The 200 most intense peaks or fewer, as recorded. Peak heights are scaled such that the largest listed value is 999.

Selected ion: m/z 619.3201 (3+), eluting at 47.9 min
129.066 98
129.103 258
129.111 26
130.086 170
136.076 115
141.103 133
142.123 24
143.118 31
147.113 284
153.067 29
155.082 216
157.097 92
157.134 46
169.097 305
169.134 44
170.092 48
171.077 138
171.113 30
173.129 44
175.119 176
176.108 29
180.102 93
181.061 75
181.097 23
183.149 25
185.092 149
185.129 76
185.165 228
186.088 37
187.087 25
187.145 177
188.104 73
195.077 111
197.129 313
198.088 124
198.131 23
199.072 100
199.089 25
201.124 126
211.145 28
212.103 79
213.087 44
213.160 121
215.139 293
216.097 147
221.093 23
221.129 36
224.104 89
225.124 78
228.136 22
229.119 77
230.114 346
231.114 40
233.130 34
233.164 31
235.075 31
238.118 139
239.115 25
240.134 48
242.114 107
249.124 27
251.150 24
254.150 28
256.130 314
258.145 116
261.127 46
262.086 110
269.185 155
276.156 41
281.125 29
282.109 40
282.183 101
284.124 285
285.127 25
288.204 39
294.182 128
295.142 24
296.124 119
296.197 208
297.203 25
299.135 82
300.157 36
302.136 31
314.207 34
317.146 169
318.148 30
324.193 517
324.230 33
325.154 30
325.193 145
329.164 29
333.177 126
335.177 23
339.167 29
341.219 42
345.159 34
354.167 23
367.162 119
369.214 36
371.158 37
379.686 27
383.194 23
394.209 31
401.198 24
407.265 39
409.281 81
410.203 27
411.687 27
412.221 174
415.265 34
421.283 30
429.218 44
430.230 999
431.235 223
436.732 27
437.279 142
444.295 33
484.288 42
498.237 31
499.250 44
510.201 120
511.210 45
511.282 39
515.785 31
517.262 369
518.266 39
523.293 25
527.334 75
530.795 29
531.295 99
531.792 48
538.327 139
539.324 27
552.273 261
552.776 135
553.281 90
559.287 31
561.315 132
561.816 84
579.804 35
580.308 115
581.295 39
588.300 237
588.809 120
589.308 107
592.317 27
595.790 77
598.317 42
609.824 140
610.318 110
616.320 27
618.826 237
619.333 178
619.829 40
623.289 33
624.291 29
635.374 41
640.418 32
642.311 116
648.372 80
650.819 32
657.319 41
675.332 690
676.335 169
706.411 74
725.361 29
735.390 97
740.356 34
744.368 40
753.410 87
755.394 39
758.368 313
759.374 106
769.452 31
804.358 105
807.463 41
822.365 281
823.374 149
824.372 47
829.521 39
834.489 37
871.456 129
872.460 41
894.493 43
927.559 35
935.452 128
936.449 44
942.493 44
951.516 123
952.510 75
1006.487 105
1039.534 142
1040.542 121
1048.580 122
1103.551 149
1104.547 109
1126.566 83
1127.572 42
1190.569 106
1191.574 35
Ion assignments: 147.11 = y1, 294.18 = y2, 407.27 = y3, 635.37 = y5, 706.41 = y6, 807.46 = y7, 894.49 = y8, 951.52 = y9, 249.12 = b2, 510.20 = b4, 623.29 = b5, 129.10 = y1-H2O, 130.09 = y1-NH3, 515.79 = y10-H2O^2+, 580.31 = y11-NH3^2+, 231.11 = b2-H2O, 345.16 = b3-H2O, 559.29 = b5-CH4SO, 744.37 = b7-CH4SO, 221.13 = a2
Peptide call: FTNM[Oxidation]LGQPGSTALDLFK (90%)
Modified residues: oxidation on M4 | Elemental formula: C83H130N20O26S | Bonds covered: 11 of 16 | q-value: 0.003 | Protein: Pre-mRNA-processing factor 40 homolog A (PRPF40A, O75400) | Protein positions: 646-662 | Taxon: Homo sapiens | Order not fixed by the main ion series: F1-T2, N3-M4, G6-P8, L13-D14

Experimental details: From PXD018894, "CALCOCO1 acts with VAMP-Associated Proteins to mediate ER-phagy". Sample source (organism): Homo sapiens. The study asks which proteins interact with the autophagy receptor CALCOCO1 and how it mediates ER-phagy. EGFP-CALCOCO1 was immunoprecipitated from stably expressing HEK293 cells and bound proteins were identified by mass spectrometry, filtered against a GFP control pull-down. Recorded for this sample: strain: Flp-In T-REx HEK293; material: cell lysate; genotype: stable expression of EGFP-CALCOCO1; treatment: bait: EGFP-CALCOCO1; extract: GFP immunoprecipitate. The digestion used trypsin. Setup: Q Exactive, HCD.